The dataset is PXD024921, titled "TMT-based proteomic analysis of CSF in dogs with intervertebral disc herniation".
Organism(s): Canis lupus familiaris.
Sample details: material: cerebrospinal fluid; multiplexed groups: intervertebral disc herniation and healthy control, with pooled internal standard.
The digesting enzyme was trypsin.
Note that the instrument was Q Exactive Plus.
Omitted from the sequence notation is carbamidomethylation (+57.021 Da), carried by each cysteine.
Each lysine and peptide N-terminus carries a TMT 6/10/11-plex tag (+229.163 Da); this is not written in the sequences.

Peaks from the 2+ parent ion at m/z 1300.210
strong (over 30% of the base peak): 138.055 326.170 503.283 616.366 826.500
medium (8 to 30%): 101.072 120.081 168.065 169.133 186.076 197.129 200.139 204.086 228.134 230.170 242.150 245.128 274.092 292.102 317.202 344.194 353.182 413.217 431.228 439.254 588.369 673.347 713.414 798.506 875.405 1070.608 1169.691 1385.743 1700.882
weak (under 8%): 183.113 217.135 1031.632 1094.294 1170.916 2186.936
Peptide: SWLPIPFVSELSDPVELQVAGS
Estimated confidence: likely
Measured neutral mass: 2598.405 Da
Peak assignments: {"826.500": "b5", "616.366": "b3", "503.283": "b2", "326.170": "int. PVE", "197.129": "int. PV", "230.170": "cleaved tag", "169.133": "int. PV-CO", "1700.882": "b13", "242.150": "int. LQ", "713.414": "b4", "344.194": "int. PFV", "245.128": "int. PF", "317.202": "b1", "1169.691": "b8", "1070.608": "b7", "798.506": "a5", "1385.743": "b10", "439.254": "int. PVEL", "588.369": "a3", "120.081": "imm F", "228.134": "int. QV", "200.139": "int. QV-CO", "101.072": "imm Q", "431.228": "int. PFVS", "217.135": "int. PF-CO"}